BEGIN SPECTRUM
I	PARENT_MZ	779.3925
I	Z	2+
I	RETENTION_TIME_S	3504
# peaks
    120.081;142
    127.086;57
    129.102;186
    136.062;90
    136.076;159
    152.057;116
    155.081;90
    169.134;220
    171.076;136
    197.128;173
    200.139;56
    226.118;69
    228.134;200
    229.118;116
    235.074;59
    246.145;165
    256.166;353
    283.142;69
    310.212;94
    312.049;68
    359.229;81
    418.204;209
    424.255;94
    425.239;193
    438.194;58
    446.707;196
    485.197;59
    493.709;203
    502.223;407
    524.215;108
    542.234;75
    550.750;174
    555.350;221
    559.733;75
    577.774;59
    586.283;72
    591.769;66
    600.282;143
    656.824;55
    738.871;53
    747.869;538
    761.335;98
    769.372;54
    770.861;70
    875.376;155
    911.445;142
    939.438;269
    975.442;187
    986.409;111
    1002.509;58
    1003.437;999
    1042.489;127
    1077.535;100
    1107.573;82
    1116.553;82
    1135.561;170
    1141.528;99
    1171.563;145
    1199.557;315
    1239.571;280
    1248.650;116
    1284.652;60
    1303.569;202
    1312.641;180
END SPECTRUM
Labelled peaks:
246.145 y2
359.229 y3
555.350 y5
235.074 b2
761.335 b7
875.376 b8
438.194 b8(2+)
1003.437 b9
502.223 b9(2+)
550.750 b10(2+)
1199.557 b11
600.282 b11(2+)
1312.641 b12
656.824 b12(2+)
228.134 y2-H2O
229.118 y2-NH3
171.076 b2-CH4SO
939.438 b9-CH4SO
986.409 b9-NH3
493.709 b9-NH3(2+)
542.234 b10-NH3(2+)
1135.561 b11-CH4SO
591.769 b11-NH3(2+)
1248.650 b12-CH4SO
975.442 a9
1171.563 a11
1284.652 a12
310.212 internal PVL
424.255 internal PVLN
Suggested sequence: SM(ox)ANRGQNQPVLNI
Chance of being right: 0.99
Chemical formula: C63H108N22O22S | Calculated monoisotopic mass: 1556.7729 Da | Explained intensity: 52% | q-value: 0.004 | Protein: Carbamoyl-phosphate synthase [ammonia], mitochondrial (CPS1, P31327)

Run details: The sample under study is from Homo sapiens. Recorded for this sample: extract: HLA-I bound peptides (immunoprecipitation). There was no protease digestion in this experiment. Acquisition details: instrument Orbitrap Fusion Lumos, fragmentation HCD.